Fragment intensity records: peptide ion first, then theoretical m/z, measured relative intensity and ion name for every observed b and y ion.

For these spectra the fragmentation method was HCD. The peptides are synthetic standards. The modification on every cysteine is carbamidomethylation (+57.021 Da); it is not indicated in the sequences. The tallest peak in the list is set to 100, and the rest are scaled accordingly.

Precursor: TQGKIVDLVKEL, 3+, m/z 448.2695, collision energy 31
132.10/27 y(1)
208.12/14 b(4)^2
230.11/56 b(2)
287.14/7 b(3)
301.20/6 y(5)^2
371.71/7 b(7)^2
389.24/100 y(3)
415.23/11 b(4)
428.25/4 b(8)^2
488.31/58 y(4)
528.31/32 b(5)
557.35/61 y(10)^2
601.39/27 y(5)
621.38/11 y(11)^2
627.38/10 b(6)
716.42/48 y(6)
742.41/17 b(7)
815.49/28 y(7)
855.49/6 b(8)
928.57/17 y(8)

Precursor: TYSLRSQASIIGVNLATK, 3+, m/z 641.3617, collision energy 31
147.11/13 y(1)
248.16/9 y(2)
265.12/23 b(2)
319.20/10 y(3)
408.25/3 y(8)^2
432.28/3 y(4)
497.75/3 b(9)^2
546.32/13 y(5)
621.34/3 b(5)
645.39/16 y(6)
702.41/100 y(7)
815.50/64 y(8)
829.48/65 y(16)^2
836.43/4 b(7)
907.46/13 b(8)
928.58/3 y(9)
994.50/43 b(9)
1015.61/4 y(10)
1107.58/36 b(10)

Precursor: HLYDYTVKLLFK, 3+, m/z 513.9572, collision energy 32
147.11/58 y(1)
251.15/91 b(2)
294.18/59 y(2)
324.73/9 y(5)^2
374.26/6 y(6)^2
407.27/31 y(3)
414.21/11 b(3)
424.78/6 y(7)^2
506.32/13 y(8)^2
520.35/57 y(4)
529.24/100 b(4)
563.83/10 y(9)^2
567.30/30 b(9)^2
623.85/13 b(10)^2
645.36/21 y(10)^2
648.44/63 y(5)
692.30/52 b(5)
701.90/11 y(11)^2
747.51/36 y(6)
793.35/34 b(6)
848.56/28 y(7)
892.42/41 b(7)
1011.62/13 y(8)
1020.51/10 b(8)
1126.65/15 y(9)

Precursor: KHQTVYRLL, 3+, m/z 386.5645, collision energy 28
132.10/3 y(1)
197.61/2 b(3)^2
245.19/1 y(2)
248.14/4 b(4)^2
266.16/13 b(2)
282.68/3 y(4)^2
297.67/3 b(5)^2
332.21/1 y(5)^2
394.22/3 b(3)
401.29/11 y(3)
457.25/2 b(7)^2
495.27/6 b(4)
513.80/1 b(8)^2
515.30/2 y(8)^2
564.35/100 y(4)
663.42/13 y(5)
764.47/3 y(6)

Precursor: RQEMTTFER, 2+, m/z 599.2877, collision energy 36
175.12/100 y(1)
285.17/6 b(2)
304.16/5 y(2)
414.21/18 b(3)
451.23/7 y(3)
512.23/5 b(8)^2
545.25/8 b(4)
552.28/9 y(4)
646.30/11 b(5)
653.33/13 y(5)
747.35/34 b(6)
784.37/24 y(6)
894.41/24 b(7)
913.41/31 y(7)
1023.46/34 b(8)
1041.47/46 y(8)

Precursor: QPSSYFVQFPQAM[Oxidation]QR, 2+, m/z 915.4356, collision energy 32
175.12/14 y(1)
226.12/13 b(2)
303.18/9 y(2)
313.15/6 b(3)
400.18/2 b(4)
450.21/8 y(3)
521.25/10 y(4)
649.31/6 y(5)
710.31/5 b(6)
746.36/100 y(6)
809.38/6 b(7)
893.43/56 y(7)
1021.49/59 y(8)
1120.56/36 y(9)
1267.63/27 y(10)
1430.69/6 y(11)
1517.72/3 y(12)
1604.75/9 y(13)

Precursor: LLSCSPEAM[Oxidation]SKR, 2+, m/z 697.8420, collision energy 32
175.12/12 y(1)
227.18/50 b(2)
314.21/21 b(3)
390.25/8 y(3)
417.71/24 y(7)^2
461.23/15 y(8)^2
474.24/2 b(4)
537.28/3 y(4)
541.24/17 y(9)^2
561.27/2 b(5)
584.76/74 y(10)^2
608.32/12 y(5)
641.30/22 y(11)^2
737.36/4 y(6)
834.41/100 y(7)
921.45/56 y(8)
1081.48/29 y(9)
1168.51/90 y(10)
1281.59/2 y(11)

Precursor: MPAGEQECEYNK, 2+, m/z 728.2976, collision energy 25
147.11/9 y(1)
229.10/7 b(2)
261.16/12 y(2)
300.14/16 b(3)
357.16/2 b(4)
424.22/6 y(3)
486.20/9 b(5)
553.26/3 y(4)
614.26/10 b(6)
662.78/100 y(11)^2
713.29/8 y(5)
743.30/4 b(7)
842.33/7 y(6)
903.33/2 b(8)
970.39/9 y(7)
1032.38/9 b(9)
1099.44/5 y(8)
1156.46/23 y(9)
1195.44/5 b(10)
1227.49/21 y(10)
1309.48/2 b(11)
1324.55/14 y(11)